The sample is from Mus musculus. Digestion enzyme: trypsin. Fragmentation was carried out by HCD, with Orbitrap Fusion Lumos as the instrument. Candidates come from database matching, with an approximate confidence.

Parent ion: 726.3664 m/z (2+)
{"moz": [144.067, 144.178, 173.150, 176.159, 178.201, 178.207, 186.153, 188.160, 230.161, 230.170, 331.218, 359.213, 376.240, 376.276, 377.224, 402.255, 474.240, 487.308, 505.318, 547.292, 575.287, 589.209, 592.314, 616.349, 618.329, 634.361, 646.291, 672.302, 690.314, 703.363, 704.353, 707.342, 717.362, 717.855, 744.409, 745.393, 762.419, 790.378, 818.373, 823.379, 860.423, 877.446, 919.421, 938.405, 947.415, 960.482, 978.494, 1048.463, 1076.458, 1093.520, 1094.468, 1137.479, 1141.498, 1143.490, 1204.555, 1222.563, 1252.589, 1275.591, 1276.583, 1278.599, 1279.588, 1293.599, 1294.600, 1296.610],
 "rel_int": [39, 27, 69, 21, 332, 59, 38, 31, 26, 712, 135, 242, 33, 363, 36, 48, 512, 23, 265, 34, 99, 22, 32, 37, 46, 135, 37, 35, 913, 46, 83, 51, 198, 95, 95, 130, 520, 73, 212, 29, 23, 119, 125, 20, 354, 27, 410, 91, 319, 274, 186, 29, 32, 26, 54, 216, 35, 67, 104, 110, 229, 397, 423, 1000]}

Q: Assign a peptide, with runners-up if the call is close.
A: (tmt)-EDTDQEEK(tmt) - 0.99

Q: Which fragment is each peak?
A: 230.170 -> cleaved tag | 331.218 -> a1 | 359.213 -> b1 | 376.276 -> y1 | 474.240 -> b2 | 487.308 -> y2-H2O | 505.318 -> y2 | 547.292 -> a3 | 575.287 -> b3 | 616.349 -> y3-H2O | 634.361 -> y3 | 672.302 -> b4-H2O | 690.314 -> b4 | 717.362 -> parent-H2O(2+) | 717.855 -> parent-NH3(2+) | 744.409 -> y4-H2O | 745.393 -> y4-NH3 | 762.419 -> y4 | 790.378 -> a5 | 818.373 -> b5 | 860.423 -> y5-NH3 | 877.446 -> y5 | 919.421 -> a6 | 947.415 -> b6 | 960.482 -> y6-H2O | 978.494 -> y6 | 1048.463 -> a7 | 1076.458 -> b7 | 1093.520 -> y7

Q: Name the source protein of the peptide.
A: PC4 and SFRS1-interacting protein (Psip1, Q99JF8), residues 120 to 127.